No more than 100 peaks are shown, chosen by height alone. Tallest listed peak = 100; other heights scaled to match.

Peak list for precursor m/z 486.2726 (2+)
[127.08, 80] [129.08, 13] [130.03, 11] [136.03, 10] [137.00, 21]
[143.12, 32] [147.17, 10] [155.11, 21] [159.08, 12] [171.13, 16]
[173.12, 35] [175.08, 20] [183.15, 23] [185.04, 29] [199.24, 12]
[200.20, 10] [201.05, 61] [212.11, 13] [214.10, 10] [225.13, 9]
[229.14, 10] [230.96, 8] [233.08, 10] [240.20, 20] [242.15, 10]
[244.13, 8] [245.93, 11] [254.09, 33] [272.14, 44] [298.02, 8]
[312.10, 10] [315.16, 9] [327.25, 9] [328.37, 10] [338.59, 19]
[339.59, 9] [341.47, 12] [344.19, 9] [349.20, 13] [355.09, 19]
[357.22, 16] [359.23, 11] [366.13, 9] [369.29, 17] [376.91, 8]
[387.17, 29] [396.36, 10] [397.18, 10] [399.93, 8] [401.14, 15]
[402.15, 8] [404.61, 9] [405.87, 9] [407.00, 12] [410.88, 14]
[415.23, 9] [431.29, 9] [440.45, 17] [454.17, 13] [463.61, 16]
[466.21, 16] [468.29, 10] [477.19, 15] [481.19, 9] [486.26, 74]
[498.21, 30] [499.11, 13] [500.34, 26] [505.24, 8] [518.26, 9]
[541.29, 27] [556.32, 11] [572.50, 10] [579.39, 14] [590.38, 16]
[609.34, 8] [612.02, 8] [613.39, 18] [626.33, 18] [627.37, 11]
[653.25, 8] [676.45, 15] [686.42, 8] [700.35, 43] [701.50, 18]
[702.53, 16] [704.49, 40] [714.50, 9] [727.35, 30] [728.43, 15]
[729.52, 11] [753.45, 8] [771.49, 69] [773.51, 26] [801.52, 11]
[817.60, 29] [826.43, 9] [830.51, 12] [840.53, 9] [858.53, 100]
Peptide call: ISASLLDSR[Label:13C(6)15N(4)]
Chance of being right: 99%
PTMs: a heavy SILAC label on R9
Formula: C34[13C]6H72N8[15N]4O15
Error: -1.7 ppm
Cleavages seen: 7 of 8
Source protein: ER membrane protein complex subunit 8 (EMC8, O43402)
Position in protein: 170-178
Taxon: Homo sapiens
Observed mass: 970.531 Da
Residues the ladder does not order: D7-S8
Fragment matches:
858.53 y8
771.49 y7
201.05 b2
272.14 y2 or b3
700.35 y6
173.12 a2
254.09 b3-H2O
387.17 y3
185.04 y1
500.34 y4
183.15 b2-H2O
613.39 y5
701.50 y6 13C
477.19 precursor-H2O 2+
359.23 b4
244.13 a3
753.45 y7-H2O

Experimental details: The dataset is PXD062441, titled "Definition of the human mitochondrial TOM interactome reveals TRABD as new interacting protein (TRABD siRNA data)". Sample from Homo sapiens. The sample: strain: HEK293 Flp-In T-REx; material: whole cell lysate; medium: SILAC DMEM high glucose with 10% dialyzed FBS; time: 72 h after siRNA transfection; silac mix: TRABD siRNA versus non-targeting siRNA. Protein cleavage by trypsin. The measurements used Orbitrap Ascend as the mass spectrometer and HCD for fragmentation. Low-resolution MS/MS; allow 0.5 m/z on fragment masses.